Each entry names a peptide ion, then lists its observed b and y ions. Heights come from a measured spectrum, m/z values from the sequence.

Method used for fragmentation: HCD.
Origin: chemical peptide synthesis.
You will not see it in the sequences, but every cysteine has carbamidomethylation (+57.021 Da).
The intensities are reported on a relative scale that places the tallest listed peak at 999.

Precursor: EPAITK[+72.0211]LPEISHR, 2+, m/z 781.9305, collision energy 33
175.1190 215 y1
227.1026 36 b2
298.1397 69 b3
312.1779 35 y2
399.2099 67 y3
411.2238 25 b4
512.2939 101 y4
526.2984 16 y8 2+
641.3365 28 y5
712.3876 28 b6
717.4092 39 y12 2+
738.3893 999 y6
825.4716 26 b7
851.4734 308 y7
1051.5895 247 y8
1152.6372 561 y9
1265.7212 110 y10
1336.7583 77 y11

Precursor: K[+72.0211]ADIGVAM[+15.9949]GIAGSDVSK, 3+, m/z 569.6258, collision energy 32
147.1128 999 y1
234.1448 139 y2
272.1605 454 b2
328.6843 46 b6 2+
332.1690 247 y7 2+
333.2133 60 y3
364.2029 158 b7 2+
387.1874 135 b3
417.2218 13 y9 2+
437.7206 235 b8 2+
466.2313 76 b9 2+
500.2715 111 b4
526.2581 120 y11 2+
557.2930 48 b5
592.2937 233 y6
630.3187 13 b13 2+
656.3614 214 b6
663.3308 426 y7
687.8321 176 b14 2+
727.3985 112 b7
776.4149 163 y8
833.4363 194 y9
874.4339 24 b8
931.4553 64 b9
980.4717 63 y10
1051.5088 35 y11
1259.6300 5 b13

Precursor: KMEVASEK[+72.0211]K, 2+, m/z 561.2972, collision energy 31
147.1128 999 y1
260.1427 196 b2
347.2289 721 y2
367.2082 41 y6 2+
389.1853 185 b3
476.2715 201 y3
488.2444 248 b8 2+
488.2537 248 b4
559.2908 228 b5
563.3035 295 y4
634.3406 361 y5
733.4091 391 y6
775.3655 83 b7
862.4517 892 y7
975.4816 99 b8
993.4921 611 y8

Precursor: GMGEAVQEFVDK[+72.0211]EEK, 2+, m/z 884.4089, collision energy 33
147.1128 671 y1
189.0692 408 b2
246.0907 440 b3
276.1554 337 y2
375.1333 150 b4
405.1980 152 y3
545.2388 138 b6
605.3141 885 y4
720.3410 999 y5
819.4094 468 y6
966.4778 938 y7
1095.5204 749 y8
1223.5790 939 y9
1322.6475 617 y10
1393.6846 406 y11
1579.7487 136 y13

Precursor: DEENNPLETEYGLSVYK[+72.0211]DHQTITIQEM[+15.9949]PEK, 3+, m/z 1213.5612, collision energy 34
147.1128 275 y1
245.0768 520 b2
276.1554 135 y2
373.2082 999 y3
374.1194 189 b3
520.2436 192 y4
602.2053 147 b5
649.2861 111 y5
991.4765 155 y8
1205.6083 149 y10

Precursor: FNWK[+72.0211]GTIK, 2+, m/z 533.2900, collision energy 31
147.1128 598 y1
260.1969 132 y2
262.1186 742 b2
309.6947 8 y5 2+
361.2445 57 y3
402.7343 91 y6 2+
418.2660 775 y4
448.1979 169 b3
459.7558 16 y7 2+
618.3821 819 y5
648.3140 33 b4
705.3355 4 b5
804.4614 999 y6
806.3832 35 b6
918.5043 468 y7

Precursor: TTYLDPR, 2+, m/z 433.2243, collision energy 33
175.1190 428 y1
203.1026 22 b2
250.6450 28 y4 2+
272.1717 14 y2
387.1987 386 y3
500.2827 999 y4
663.3461 13 y5
764.3937 263 y6

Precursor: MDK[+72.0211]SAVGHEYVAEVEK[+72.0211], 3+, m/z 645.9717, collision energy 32
110.0706 999 y1 2+
219.1339 299 y1
247.0747 370 b2
352.6678 24 b6 2+
381.1786 26 b7 2+
447.1908 356 b3
449.7080 14 b8 2+
455.2318 40 y7 2+
576.2875 148 y4
588.2826 159 y9 2+
595.7610 96 b10 2+
605.2599 125 b5
616.7933 213 y10 2+
666.3275 210 y11 2+
680.8137 22 b12 2+
701.8461 248 y12 2+
745.3621 702 y13 2+
794.8692 46 b14 2+
845.4202 537 y14 2+
898.4088 6 b8
902.9336 899 y15 2+
909.4564 370 y7
1038.4990 421 y8
1175.5579 187 y9
1232.5793 331 y10
1289.5830 70 b11
1331.6478 25 y11
1402.6849 12 y12
1489.7169 25 y13